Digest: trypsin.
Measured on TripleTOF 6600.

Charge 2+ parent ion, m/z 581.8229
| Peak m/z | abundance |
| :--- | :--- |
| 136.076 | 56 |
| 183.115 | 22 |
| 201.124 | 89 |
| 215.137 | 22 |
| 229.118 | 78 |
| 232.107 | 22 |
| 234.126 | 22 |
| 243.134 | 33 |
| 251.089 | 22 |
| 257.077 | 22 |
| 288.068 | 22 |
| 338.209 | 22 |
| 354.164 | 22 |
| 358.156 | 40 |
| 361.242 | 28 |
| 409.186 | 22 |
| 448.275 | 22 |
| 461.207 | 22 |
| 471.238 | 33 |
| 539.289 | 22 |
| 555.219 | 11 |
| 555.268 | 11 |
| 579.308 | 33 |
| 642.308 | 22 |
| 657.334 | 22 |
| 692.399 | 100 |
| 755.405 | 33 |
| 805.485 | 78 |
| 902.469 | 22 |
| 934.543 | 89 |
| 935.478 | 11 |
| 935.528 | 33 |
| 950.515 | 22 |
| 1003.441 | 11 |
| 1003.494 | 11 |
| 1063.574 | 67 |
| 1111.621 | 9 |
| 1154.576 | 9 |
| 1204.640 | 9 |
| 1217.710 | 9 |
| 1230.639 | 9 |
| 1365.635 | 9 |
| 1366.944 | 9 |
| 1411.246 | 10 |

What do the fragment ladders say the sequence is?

From precursor m/z 581.8229 and charge 2+, the neutral mass comes to 1161.631 Da.

y-ion series, C-terminus onward, starting at 19.018 (water plus a proton):
y(n) 361.242: +342.224 = residues left unassigned
y(n) 448.275: +87.033 = S
y(n) 579.308: +131.033 = M
y(n) 692.399: +113.091 = L/I
y(n) 805.485: +113.086 = L/I
y(n) 934.543: +129.058 = E
y(n) 1063.574: +129.031 = E
Subtracting the last y ion from MH+: 99.06 = V

The b-ion series, read from the N-terminus, with a start of 1.007 (one proton):
b2 229.118: +228.111 = perhaps D + L/I, or E + V, or M + P (order unknown)
b3 358.156: +129.038 = E
b4 471.238: +113.082 = L/I

What the steps support is VEELLMS[342.224]; they leave the rest open. L = Leu or Ile.

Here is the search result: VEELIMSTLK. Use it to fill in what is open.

342.224 Da is TLK, whose residues add up to 342.227.
Peptide mass: 1161.632 Da (calculated).

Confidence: 99%
Identified fragments: 201.12 (a2), 215.14 (TL internal), 229.12 (b2), 243.13 (EL internal), 358.16 (b3), 361.24 (y3), 448.28 (y4), 471.24 (b4), 579.31 (y5), 692.40 (y6), 805.49 (y7), 934.54 (y8), 1063.57 (y9)